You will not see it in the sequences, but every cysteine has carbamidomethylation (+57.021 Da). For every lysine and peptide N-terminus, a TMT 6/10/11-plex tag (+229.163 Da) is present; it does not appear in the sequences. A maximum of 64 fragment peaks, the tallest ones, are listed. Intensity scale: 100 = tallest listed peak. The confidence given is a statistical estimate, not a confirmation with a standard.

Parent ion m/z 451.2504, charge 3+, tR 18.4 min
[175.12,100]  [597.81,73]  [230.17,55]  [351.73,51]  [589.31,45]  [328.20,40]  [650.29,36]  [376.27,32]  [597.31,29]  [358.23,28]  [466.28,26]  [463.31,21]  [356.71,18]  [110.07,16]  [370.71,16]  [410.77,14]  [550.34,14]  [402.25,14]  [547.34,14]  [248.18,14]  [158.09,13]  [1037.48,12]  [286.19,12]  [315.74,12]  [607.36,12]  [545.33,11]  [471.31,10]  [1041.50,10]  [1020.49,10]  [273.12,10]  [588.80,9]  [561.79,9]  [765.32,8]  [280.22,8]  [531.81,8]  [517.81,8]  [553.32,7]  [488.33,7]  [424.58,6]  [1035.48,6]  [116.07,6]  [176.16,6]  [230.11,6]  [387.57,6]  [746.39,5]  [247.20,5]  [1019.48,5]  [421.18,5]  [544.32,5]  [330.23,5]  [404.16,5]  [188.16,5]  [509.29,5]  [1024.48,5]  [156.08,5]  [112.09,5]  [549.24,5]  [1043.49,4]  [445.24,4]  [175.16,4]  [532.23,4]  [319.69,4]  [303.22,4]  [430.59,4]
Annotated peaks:
175.12: y(1) +R
421.18: y(3) +MD
549.24: y(4) +Q
650.29: y(5) +T
765.32: y(6) +D
351.73: b(2)++ +KD
402.25: b(3)++ +T
466.28: b(4)++ +Q
531.81: b(5)++ +M
589.31: b(6)++ +D
158.09: y(1)-NH3
273.12: y(2)-NH3
404.16: y(3)-NH3
445.24: precursor-H2O+++
112.09: imm. R-NH3
230.17: whole tag
Possible sequences:
1) KDTQMDR (prob. 99%)
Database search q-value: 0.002; Species: Mus musculus

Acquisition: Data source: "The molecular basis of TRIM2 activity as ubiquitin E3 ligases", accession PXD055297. The study covers Homo sapiens and Mus musculus. Conditions of this sample: method: TMT isobaric labelling, high pH reversed-phase fractionation, nanoLC-MS/MS DDA; fraction: fraction 10. The proteins were cleaved with trypsin. Fragment ions were generated by HCD.